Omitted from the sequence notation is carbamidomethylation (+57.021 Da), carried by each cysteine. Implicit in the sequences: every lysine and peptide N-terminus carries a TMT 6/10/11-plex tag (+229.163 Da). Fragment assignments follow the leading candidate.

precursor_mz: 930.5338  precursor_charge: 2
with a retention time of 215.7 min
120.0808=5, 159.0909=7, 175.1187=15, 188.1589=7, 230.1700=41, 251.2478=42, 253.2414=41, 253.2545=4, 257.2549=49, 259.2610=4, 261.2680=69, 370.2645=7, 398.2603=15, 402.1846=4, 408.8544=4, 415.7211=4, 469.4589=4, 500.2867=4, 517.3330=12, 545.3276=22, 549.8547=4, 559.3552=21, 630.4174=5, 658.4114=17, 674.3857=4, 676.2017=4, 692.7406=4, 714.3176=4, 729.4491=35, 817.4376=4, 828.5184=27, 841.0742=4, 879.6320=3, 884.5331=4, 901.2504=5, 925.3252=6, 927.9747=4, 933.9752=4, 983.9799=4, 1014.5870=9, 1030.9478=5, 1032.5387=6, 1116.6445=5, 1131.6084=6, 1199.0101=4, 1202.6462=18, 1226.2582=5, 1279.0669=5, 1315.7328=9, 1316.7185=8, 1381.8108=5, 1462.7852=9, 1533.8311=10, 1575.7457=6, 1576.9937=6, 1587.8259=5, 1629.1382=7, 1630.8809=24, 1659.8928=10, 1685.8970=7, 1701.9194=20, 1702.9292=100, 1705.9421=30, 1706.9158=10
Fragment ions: immonium F = 120.0808; immonium W = 159.0909; y1+ = 175.1187; whole tag = 230.1700; a2+ = 370.2645; b2+ = 398.2603; a3+ = 517.3330; b3+ = 545.3276; y5+ = 559.3552; a4+ = 630.4174; b4+ = 658.4114; y6+ = 674.3857; b5+ = 729.4491; b6+ = 828.5184; b7+ = 1014.5870; y9+ = 1032.5387; y10+ = 1131.6084; y11+ = 1202.6462; y12+ = 1315.7328; y13+ = 1462.7852; y14+ = 1533.8311
Putative IDs:
- PAFLAVWTADTVALR: 0.99
Precursor mass error: +1.2 ppm
Observed mass: 1859.053 Da
Order not shown by the fragments: T8-A9, T11-L14

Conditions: The sample material stems from Mytilus galloprovincialis. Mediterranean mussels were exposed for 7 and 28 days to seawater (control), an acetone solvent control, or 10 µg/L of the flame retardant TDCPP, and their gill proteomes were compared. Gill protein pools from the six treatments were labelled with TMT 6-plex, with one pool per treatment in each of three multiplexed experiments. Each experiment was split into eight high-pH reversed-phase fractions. Sample conditions: run type: fraction series; material: gills; mixed conditions: control, solvent control (acetone) and TDCPP 10 µg/L at 7 and 28 days; extract: high pH reversed-phase peptide fraction; fraction: fraction 8. Cleaved with trypsin. Run on LTQ Orbitrap Elite.